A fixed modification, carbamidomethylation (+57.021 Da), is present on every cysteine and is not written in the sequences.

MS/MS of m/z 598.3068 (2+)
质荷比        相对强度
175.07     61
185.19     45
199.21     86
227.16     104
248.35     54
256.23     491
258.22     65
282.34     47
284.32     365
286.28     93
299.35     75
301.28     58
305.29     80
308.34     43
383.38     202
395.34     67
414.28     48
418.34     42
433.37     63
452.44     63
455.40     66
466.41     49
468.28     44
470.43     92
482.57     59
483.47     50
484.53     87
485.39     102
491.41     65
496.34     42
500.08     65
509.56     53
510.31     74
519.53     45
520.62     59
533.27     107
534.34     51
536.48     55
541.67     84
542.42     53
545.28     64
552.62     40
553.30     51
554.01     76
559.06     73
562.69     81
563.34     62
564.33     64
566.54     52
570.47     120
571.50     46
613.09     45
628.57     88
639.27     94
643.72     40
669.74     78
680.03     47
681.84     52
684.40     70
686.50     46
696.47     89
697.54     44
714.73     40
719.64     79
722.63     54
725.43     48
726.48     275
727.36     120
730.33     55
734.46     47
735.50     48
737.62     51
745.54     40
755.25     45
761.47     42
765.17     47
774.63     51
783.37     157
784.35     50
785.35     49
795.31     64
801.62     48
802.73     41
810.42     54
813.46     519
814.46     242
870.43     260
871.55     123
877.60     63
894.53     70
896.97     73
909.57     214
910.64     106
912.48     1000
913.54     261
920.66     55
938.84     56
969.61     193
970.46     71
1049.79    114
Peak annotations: -
Proposed peptide: no peptide assigned
Measured neutral mass: 1194.599 Da

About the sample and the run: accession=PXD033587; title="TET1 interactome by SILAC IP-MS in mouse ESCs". Sample source (organism): Mus musculus. The study asks whether TET1 has catalytic activity-independent functions at bivalent genes in mouse embryonic stem cells by mapping its protein interactome. FLAG-tagged TET1 immunoprecipitates were compared with empty-vector immunoprecipitates by SILAC, in two label-swapped biological replicates. Sample details: material: embryonic stem cells; silac mix: empty vector IP (light) vs Tet1 FLAG IP (heavy). Digestion enzyme: trypsin. MS2 spectra: CID, acquired on LTQ Orbitrap Velos. Fragments were measured at unit resolution, so match them within 0.5 m/z.